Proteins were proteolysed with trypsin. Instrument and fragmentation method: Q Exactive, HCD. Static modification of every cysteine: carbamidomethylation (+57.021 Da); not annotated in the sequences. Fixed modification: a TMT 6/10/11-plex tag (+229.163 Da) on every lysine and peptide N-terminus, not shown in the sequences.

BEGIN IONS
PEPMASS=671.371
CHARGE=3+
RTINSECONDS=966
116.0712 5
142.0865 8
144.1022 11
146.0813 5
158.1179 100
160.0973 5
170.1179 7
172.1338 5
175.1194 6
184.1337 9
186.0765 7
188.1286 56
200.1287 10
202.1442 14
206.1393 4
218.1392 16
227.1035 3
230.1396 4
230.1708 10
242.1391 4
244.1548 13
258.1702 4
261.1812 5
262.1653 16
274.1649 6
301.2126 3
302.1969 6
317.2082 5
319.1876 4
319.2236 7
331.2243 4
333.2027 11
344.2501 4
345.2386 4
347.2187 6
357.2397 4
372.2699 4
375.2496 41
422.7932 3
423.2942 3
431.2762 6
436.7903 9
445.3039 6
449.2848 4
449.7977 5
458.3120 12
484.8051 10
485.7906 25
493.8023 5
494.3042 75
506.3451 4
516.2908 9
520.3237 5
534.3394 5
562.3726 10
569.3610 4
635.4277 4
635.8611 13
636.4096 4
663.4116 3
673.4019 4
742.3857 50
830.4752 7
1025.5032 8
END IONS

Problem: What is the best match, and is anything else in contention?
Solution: RKEDPADPEVNQR, 95%

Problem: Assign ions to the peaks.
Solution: b(4)^2+ 494.3042 | y(6) 742.3857 | b(4)-NH3^2+ 485.7906 | b(7)^2+ 635.8611 | cleaved tag 230.1708 | b(3)^2+ 436.7903 | y(4) 516.2908 | y(9) 1025.5032 | y(1) 175.1194 | b(2)^2+ 372.2699